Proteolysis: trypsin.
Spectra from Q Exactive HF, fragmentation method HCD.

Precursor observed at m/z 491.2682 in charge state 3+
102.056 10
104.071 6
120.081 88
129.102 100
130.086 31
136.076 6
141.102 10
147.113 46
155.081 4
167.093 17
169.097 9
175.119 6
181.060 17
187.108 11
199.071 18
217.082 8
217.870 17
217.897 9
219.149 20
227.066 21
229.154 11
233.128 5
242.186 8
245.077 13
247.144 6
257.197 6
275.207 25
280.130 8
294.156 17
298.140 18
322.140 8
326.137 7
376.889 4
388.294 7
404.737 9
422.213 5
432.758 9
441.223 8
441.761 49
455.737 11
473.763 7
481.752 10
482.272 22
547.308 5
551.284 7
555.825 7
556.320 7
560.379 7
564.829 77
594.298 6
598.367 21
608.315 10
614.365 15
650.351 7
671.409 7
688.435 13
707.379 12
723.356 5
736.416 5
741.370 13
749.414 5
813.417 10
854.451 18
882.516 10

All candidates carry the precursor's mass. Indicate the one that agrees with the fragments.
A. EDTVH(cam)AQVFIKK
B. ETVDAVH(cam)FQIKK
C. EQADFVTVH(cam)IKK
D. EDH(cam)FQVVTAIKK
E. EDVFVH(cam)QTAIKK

Best fit: E

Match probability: 90%
Matched peaks: a(1)+ at 102.056; F immonium at 120.081; y(1)-H2O+ at 129.102; y(1)-NH3+ at 130.086; y(1)+ at 147.113; a(2)+ at 217.082; internal-VF-CO at 219.149; b(2)-H2O+ at 227.066; internal-IK at 242.186; b(2)+ at 245.077; internal-VF at 247.144; y(2)-H2O+ at 257.197; y(2)+ at 275.207; internal-VH(cam) at 294.156; b(3)-H2O+ at 326.137; y(9)+++ at 376.889; y(3)+ at 388.294; internal-VH(cam)Q at 422.213; y(7)-H2O++ at 432.758; internal-FVH(cam) at 441.223; y(7)++ at 441.761; y(9)-H2O++ at 555.825; y(9)-NH3++ at 556.320; y(5)+ at 560.379; y(9)++ at 564.829; y(10)++ at 614.365; y(6)-NH3+ at 671.409; y(6)+ at 688.435; y(7)+ at 882.516